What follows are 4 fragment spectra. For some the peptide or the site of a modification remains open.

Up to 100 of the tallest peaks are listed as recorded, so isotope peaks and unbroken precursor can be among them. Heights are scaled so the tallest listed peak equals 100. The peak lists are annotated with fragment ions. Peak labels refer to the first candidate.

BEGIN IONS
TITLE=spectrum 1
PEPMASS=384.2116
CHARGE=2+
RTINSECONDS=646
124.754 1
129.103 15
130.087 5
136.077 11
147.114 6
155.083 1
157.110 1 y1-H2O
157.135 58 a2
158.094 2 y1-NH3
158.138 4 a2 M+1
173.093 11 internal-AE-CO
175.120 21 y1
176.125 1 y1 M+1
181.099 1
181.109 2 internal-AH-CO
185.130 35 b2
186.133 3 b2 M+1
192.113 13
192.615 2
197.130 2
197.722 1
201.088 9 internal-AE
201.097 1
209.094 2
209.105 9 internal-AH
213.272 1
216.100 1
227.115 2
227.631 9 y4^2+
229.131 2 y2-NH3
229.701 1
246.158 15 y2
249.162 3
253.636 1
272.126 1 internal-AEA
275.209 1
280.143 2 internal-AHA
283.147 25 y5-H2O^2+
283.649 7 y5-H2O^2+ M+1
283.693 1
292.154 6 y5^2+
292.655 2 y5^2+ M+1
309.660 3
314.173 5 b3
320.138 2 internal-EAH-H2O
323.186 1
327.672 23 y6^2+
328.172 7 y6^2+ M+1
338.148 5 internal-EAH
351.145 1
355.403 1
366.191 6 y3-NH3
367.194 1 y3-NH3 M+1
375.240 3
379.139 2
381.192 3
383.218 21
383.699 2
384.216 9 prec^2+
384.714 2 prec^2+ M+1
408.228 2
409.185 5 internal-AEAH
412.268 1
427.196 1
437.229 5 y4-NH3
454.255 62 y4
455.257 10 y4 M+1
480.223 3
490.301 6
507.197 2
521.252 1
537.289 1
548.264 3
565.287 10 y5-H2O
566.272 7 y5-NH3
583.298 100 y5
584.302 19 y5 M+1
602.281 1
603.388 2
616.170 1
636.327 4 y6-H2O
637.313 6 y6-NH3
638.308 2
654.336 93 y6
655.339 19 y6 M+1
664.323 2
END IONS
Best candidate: LAEAHAR
Chance of being right: 0.80

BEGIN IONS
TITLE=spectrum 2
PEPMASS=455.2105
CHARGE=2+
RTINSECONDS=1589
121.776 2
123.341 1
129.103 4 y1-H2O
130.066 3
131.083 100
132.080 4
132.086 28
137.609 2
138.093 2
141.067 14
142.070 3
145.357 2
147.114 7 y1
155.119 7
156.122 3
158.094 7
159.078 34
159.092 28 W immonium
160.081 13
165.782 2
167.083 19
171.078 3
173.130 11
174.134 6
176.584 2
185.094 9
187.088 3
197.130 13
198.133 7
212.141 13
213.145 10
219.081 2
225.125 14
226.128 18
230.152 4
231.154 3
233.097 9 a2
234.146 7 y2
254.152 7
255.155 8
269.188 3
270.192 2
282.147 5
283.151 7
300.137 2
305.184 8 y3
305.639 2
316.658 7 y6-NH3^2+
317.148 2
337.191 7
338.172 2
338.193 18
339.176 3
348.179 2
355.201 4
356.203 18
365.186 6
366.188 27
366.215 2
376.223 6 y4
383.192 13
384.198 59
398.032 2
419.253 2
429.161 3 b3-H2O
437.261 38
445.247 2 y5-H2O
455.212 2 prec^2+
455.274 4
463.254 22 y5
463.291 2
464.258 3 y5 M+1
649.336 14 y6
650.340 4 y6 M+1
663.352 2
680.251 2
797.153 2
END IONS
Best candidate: EMWSAASK
Chance of being right: 0.95
Backbone bonds with an ion: 6 of 7
Protein match: Rho GTPase-activating protein 190 isoform X1 (LOC113498072, A0A7E5VZJ4)

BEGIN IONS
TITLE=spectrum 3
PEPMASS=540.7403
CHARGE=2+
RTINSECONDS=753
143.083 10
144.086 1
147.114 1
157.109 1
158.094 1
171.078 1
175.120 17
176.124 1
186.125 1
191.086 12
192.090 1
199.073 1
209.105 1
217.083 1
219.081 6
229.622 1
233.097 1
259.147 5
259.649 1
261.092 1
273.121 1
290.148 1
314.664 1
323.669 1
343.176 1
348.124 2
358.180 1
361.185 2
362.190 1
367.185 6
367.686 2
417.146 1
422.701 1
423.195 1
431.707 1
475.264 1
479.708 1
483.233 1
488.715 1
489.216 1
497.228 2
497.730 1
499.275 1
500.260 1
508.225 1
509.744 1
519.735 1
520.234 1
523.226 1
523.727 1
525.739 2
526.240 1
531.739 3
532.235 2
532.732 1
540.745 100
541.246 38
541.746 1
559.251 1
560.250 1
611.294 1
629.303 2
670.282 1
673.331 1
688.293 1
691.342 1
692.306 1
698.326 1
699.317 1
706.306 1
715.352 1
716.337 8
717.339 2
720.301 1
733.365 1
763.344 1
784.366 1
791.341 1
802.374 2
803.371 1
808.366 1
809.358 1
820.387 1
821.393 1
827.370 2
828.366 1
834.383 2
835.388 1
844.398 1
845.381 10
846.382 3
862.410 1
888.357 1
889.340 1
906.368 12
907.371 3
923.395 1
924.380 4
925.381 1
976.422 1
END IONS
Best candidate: no reliable match

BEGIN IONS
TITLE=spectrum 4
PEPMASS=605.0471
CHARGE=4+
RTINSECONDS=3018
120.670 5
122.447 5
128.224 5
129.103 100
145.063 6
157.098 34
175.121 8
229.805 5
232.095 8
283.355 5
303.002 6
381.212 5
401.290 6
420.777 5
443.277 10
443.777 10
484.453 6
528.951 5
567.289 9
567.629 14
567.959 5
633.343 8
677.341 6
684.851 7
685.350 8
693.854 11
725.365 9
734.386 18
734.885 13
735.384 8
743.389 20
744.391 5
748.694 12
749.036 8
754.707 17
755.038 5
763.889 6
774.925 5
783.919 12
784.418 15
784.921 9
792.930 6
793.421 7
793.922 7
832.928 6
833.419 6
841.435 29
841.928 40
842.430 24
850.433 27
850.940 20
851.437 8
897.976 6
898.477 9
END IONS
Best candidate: unidentified

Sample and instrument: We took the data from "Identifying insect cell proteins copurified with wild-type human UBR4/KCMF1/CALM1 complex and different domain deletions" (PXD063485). Sample source (organism): Trichoplusia ni. The sample: strain: High Five cells; material: purified recombinant human UBR4/KCMF1/CALM1 complex with copurified insect proteins; extract: HisTrap affinity and size-exclusion purification. The digest was prepared with trypsin. Setup: Orbitrap Exploris 480, HCD.